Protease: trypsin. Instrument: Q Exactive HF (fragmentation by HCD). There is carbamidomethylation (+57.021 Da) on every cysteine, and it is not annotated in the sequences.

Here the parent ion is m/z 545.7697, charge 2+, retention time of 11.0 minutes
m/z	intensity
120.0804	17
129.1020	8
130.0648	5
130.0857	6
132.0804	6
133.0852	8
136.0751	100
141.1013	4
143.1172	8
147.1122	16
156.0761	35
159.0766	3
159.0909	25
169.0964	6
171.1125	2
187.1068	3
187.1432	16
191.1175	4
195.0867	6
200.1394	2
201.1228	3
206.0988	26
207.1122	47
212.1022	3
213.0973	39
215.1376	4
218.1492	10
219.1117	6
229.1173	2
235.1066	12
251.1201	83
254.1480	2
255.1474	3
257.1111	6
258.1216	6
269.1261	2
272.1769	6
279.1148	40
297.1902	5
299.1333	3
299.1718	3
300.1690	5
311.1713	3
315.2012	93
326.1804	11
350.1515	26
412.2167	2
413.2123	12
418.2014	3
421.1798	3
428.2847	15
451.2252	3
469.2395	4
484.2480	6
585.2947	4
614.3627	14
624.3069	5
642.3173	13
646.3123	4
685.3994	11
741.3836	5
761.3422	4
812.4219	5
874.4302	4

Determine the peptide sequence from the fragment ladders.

The uncharged mass of the precursor at m/z 545.7697 (2+) is 1089.525 Da.

y ions, from the C-terminus, starting at water plus a proton (19.018):
y1 156.0761: +137.0583 = H
y2 213.0973: +57.0212 = G
y3 326.1804: +113.0831 = L/I
y4 413.2123: +87.0319 = S
y5 484.2480: +71.0357 = A
y6 585.2947: +101.0467 = T
y7 642.3173: +57.0226 = G
y8 741.3836: +99.0663 = V
y9 812.4219: +71.0383 = A
From the end of the y ladder to the whole peptide (MH+): 278.11 = possibly D + Y, or F + M

b series, reading in from the N-terminus, initial value a proton (1.007):
b2 279.1148: +278.1075 = possibly D + Y, or F + M
b3 350.1515: +71.0367 = A

Together the steps give <278.1075>AVGTASLGH, with each open stretch written as its mass. L is written for L/I.

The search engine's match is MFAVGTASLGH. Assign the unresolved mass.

Gap 278.1075 -> MF (278.109)
Whole peptide: calculated 1089.528 Da, measured 1089.525.

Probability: 99%
Fragment matches:
ion	m/z
a2	251.1201
b2	279.1148
y2	213.0973
y1	156.0761
b3	350.1515
imm F	120.0804
y7	642.3173
y4	413.2123
y3	326.1804
y2-H2O	195.0867
y5	484.2480
y9	812.4219
y8	741.3836
y7-H2O	624.3069
y6	585.2947